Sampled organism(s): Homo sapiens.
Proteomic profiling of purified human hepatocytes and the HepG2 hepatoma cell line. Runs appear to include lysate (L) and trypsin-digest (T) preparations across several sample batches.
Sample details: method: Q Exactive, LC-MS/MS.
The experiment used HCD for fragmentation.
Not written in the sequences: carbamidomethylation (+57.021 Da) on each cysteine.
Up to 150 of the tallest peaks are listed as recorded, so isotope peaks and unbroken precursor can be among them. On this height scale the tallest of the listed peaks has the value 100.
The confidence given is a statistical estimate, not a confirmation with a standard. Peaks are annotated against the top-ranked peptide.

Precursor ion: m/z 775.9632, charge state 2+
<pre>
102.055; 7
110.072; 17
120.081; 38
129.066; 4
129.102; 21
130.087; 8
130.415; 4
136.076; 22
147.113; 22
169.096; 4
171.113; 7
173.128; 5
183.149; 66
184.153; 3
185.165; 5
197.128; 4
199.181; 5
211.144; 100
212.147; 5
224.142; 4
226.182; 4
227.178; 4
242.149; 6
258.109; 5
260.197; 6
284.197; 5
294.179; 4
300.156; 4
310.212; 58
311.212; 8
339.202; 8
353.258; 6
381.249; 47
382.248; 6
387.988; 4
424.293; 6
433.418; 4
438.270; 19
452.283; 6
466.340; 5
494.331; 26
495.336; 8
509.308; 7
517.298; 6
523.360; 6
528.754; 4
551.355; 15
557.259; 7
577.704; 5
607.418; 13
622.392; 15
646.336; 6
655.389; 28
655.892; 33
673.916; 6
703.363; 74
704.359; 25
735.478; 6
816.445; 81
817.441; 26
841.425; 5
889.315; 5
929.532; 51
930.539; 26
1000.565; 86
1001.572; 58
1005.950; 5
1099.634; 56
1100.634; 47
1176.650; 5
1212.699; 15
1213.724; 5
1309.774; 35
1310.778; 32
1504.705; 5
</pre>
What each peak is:
  211.144 internal-IP
  1000.565 y9
  816.445 y7
  703.363 y6
  183.149 internal-IP-CO
  1001.572 y9 isotope
  310.212 internal-PLV
  1099.634 y10
  929.532 y8
  381.249 internal-GIPL
  1100.634 y10 isotope
  1309.774 y12
  655.892 y12^2 isotope
  1310.778 y12 isotope
  655.389 y12^2
  930.539 y8 isotope
  817.441 y7 isotope
  494.331 internal-PLVAI
  147.113 y1
  129.102 y1-H2O
  622.392 b7
  551.355 b6
  607.418 internal-PLVAII
  339.202 b4
  130.087 y1-NH3
  495.336 internal-PLVAI isotope
  311.212 internal-PLV isotope
  171.113 internal-GI
  102.055 imm. E
  735.478 b8
  242.149 b3
  260.197 y2
  523.360 a6
  517.298 y4
  646.336 y5
  424.293 a5
  452.283 b5
  212.147 internal-IP isotope
  284.197 internal-LVA
  258.109 internal-EQ
  300.156 internal-IGE
  129.066 b2
  224.142 b3-H2O
  184.153 internal-IP-CO isotope
Candidate sequences:
1. AGIPLVAIIGEQELK - confident, 99%
Chemical formula: C71H123N17O21
Precursor mass error: +2.5 ppm
Bonds covered: 12 of 14
Protein's organism: Homo sapiens